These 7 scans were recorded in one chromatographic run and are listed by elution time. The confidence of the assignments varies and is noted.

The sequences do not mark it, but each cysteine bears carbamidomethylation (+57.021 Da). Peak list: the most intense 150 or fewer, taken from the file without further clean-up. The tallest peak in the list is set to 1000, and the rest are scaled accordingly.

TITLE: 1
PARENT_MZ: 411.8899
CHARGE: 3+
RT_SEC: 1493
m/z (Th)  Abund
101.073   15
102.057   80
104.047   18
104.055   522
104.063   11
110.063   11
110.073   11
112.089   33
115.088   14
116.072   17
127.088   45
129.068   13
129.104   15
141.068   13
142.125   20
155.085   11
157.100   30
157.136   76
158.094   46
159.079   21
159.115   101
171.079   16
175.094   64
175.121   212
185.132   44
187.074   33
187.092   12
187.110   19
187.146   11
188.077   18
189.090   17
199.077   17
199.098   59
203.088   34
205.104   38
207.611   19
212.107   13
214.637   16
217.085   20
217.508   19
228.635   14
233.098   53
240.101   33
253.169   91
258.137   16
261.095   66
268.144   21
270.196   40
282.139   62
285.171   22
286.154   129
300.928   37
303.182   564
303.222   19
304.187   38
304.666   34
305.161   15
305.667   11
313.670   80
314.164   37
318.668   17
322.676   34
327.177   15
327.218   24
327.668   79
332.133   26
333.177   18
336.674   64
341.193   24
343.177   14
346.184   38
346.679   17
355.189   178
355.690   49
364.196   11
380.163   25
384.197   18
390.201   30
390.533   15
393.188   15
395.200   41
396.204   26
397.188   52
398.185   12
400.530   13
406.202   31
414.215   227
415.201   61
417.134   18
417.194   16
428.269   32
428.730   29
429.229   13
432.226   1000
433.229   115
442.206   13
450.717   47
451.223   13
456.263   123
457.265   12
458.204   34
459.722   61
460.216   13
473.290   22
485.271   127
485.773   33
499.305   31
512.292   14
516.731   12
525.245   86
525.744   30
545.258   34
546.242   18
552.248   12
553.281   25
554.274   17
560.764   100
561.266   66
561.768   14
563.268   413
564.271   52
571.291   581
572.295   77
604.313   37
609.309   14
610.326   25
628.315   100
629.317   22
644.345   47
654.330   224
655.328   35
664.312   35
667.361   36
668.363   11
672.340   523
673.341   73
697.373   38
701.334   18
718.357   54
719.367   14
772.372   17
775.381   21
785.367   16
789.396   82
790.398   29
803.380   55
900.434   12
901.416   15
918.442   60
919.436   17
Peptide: no confident match

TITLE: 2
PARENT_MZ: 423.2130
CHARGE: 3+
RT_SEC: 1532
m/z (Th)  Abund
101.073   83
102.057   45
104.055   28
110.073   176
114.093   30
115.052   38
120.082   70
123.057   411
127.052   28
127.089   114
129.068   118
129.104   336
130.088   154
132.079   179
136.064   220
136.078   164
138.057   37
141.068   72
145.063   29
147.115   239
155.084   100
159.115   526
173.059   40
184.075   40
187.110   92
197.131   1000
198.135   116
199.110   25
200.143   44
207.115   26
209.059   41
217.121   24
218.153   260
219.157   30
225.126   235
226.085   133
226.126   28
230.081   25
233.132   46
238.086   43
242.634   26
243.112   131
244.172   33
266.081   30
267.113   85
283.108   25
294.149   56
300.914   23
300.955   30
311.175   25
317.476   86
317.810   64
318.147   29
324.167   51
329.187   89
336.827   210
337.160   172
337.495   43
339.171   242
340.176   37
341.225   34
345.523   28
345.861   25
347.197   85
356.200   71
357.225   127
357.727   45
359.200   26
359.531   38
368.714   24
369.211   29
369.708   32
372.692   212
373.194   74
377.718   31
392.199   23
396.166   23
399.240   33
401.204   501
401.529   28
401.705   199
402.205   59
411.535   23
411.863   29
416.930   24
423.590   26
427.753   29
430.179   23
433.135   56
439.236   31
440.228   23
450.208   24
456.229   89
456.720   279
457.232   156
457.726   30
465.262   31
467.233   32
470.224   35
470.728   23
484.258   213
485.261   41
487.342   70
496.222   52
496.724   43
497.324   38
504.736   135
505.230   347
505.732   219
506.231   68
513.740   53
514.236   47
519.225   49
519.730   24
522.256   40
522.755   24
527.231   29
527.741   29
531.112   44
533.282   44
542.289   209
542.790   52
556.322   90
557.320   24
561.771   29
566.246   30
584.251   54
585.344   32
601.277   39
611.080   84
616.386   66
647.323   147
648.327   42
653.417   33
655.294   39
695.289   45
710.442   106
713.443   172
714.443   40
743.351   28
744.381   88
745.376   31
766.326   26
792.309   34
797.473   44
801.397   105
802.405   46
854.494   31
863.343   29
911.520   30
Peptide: not identified

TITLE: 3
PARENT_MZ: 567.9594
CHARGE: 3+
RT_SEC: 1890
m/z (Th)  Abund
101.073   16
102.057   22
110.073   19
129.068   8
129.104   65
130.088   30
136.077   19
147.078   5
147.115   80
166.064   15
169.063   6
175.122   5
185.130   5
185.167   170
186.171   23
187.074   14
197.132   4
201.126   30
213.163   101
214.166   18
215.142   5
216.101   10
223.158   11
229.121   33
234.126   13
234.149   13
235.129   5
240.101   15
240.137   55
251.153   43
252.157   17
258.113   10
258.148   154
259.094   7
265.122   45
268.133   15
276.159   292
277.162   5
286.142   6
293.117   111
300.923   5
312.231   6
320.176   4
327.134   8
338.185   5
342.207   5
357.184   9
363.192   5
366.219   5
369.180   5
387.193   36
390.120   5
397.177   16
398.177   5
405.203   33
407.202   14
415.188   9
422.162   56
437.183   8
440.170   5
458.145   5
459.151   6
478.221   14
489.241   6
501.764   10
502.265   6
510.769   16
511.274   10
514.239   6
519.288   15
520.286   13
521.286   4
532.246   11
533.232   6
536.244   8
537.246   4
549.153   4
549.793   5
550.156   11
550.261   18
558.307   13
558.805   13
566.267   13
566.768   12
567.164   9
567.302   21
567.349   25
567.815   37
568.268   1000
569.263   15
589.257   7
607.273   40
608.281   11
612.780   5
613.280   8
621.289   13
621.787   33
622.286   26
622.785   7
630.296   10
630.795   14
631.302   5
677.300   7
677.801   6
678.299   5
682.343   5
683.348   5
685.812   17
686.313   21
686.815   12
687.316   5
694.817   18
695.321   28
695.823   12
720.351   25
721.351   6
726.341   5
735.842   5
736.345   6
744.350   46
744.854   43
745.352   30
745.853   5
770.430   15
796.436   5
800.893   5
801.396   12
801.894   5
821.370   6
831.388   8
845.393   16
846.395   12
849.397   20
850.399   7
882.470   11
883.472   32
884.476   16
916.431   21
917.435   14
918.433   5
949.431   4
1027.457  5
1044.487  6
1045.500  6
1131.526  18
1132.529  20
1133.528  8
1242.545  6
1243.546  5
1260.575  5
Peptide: unknown

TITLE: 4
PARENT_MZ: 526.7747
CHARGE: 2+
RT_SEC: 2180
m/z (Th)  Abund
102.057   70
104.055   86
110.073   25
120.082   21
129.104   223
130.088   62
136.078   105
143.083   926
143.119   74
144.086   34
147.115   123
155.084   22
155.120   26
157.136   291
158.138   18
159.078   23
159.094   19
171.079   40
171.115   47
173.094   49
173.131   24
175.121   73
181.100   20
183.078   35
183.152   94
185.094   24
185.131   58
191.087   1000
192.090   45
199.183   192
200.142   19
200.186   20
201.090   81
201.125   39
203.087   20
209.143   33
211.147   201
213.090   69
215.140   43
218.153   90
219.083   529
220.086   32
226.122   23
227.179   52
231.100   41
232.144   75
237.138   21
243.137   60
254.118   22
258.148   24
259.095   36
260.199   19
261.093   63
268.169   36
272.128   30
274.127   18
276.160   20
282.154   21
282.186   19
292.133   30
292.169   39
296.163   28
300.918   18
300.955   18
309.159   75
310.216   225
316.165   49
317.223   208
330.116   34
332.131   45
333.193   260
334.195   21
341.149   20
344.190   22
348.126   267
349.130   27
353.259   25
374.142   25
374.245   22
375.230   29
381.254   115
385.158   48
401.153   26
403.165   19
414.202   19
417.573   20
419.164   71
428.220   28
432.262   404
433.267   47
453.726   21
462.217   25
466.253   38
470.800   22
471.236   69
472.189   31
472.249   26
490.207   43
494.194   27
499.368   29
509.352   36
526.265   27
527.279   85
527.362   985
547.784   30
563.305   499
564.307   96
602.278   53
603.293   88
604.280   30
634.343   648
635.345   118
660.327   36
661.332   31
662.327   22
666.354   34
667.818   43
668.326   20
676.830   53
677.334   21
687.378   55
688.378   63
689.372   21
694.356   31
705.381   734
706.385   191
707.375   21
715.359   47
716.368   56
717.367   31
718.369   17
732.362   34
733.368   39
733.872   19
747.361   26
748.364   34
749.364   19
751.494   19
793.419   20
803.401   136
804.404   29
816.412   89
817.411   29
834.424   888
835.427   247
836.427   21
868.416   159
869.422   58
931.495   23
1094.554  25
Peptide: AISDYQLDK (prob. 0.35)
Annotation: 157.14 (a2), 129.10 (y1-H2O), 868.42 (y7), 147.12 (y1), 136.08 (imm. Y), 130.09 (y1-NH3), 185.13 (b2), 869.42 (y7 M+1), 666.35 (y5), 375.23 (y3), 158.14 (a2 M+1)
Apparently also in the isolation window: SMEAAMVTGR/2 at m/z 526.75, with 175.12 (y1), 219.08 (b2), 232.14 (y2), 333.19 (y3), 348.13 (b3), 419.16 (b4), 432.26 (y4), 563.31 (y5), 634.34 (y6), 705.38 (y7), 834.42 (y8)

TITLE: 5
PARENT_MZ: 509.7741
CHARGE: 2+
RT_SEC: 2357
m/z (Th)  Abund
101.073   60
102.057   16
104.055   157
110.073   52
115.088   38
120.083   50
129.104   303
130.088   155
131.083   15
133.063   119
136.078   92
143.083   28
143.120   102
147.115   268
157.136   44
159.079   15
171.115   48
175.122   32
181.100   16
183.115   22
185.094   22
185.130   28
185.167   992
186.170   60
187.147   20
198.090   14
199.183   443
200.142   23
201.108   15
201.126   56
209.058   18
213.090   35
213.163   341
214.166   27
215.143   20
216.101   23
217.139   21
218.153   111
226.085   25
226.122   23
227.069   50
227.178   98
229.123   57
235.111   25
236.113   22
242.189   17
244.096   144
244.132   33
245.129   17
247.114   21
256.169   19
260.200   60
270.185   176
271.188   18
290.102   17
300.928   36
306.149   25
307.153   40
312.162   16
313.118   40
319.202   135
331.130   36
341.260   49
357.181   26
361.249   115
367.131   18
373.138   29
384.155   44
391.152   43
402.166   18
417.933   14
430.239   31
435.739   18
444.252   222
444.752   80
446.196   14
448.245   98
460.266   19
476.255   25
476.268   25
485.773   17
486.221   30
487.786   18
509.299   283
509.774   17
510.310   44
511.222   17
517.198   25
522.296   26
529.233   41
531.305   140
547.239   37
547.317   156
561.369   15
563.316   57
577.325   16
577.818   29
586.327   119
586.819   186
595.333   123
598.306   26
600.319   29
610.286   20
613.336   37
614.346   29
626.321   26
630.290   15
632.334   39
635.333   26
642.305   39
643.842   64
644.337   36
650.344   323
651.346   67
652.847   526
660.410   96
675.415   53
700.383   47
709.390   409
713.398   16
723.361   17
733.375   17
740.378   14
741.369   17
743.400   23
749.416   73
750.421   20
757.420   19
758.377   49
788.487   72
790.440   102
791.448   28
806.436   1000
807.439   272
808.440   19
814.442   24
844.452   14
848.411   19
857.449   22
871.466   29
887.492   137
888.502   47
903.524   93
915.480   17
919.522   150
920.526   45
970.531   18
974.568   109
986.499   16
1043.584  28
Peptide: MPDNSLTLK (prob. 0.85)
Annotation: 129.10 (y1-H2O), 147.12 (y1), 444.25 (y8 2+), 104.06 (imm. M), 130.09 (y1-NH3), 887.49 (y8), 361.25 (y3), 790.44 (y7), 444.75 (y8 2+ M+1), 260.20 (y2), 675.42 (y6), 888.50 (y8 M+1), 791.45 (y7 M+1), 435.74 (y8-NH3 2+), 242.19 (y2-H2O), 509.77 (precursor 2+), 561.37 (y5), 201.11 (a2)

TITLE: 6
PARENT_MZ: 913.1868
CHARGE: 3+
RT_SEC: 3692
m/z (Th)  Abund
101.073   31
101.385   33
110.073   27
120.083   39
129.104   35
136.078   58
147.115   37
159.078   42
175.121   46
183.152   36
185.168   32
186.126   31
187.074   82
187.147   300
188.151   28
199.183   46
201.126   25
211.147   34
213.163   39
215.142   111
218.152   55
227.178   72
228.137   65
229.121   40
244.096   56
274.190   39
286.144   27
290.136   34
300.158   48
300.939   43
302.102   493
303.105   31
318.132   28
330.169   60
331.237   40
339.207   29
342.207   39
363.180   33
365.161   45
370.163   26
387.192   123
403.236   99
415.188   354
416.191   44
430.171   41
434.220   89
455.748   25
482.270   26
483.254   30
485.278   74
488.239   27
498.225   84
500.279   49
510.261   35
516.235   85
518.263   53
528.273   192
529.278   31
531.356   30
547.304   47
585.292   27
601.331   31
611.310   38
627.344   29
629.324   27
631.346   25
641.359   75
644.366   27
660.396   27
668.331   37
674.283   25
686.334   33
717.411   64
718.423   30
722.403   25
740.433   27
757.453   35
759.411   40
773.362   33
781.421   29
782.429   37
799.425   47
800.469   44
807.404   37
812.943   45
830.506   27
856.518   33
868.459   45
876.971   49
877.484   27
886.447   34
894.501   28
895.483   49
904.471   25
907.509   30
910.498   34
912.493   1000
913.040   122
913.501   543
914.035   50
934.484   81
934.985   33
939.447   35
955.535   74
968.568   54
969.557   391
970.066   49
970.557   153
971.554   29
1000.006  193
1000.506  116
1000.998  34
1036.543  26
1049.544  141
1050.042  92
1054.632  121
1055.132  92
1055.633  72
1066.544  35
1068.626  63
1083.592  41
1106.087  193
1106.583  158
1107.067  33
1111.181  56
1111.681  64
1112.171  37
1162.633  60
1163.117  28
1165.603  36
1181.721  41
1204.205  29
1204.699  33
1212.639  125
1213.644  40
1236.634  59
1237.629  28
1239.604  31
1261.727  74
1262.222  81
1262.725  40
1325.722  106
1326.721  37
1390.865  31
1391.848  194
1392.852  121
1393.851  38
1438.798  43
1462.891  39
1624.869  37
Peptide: unknown

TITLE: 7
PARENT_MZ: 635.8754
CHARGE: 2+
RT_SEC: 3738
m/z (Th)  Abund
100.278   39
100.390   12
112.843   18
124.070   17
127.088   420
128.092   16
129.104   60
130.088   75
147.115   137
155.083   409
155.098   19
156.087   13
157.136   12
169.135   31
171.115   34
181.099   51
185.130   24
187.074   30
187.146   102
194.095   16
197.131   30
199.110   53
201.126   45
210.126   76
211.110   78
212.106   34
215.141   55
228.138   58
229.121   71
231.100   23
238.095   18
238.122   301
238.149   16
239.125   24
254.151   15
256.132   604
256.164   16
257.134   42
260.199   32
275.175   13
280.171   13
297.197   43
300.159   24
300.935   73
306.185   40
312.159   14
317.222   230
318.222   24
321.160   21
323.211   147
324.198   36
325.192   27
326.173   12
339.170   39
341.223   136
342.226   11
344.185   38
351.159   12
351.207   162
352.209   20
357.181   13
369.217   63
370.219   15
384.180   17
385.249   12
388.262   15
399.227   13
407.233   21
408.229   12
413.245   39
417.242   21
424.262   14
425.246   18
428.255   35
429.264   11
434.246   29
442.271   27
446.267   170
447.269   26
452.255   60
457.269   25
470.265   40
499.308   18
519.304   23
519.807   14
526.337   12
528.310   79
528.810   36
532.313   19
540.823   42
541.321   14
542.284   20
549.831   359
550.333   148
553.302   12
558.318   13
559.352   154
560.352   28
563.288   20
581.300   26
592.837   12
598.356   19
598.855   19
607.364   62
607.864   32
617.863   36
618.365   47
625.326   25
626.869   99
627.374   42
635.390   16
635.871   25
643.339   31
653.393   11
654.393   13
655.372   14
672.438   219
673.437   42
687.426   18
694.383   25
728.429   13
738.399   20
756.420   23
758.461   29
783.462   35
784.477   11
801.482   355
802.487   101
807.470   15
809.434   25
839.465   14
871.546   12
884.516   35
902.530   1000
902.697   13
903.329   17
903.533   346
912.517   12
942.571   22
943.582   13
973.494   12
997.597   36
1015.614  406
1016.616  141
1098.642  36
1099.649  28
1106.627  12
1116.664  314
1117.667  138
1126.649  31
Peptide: none found

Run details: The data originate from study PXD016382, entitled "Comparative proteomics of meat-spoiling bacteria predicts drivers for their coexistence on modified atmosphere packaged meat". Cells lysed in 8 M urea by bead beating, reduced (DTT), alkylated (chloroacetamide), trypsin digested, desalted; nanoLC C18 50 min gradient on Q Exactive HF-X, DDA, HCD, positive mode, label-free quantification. Proteins were proteolysed with trypsin. Mass spectrometer: Q Exactive HF-X. Fragmentation method: HCD.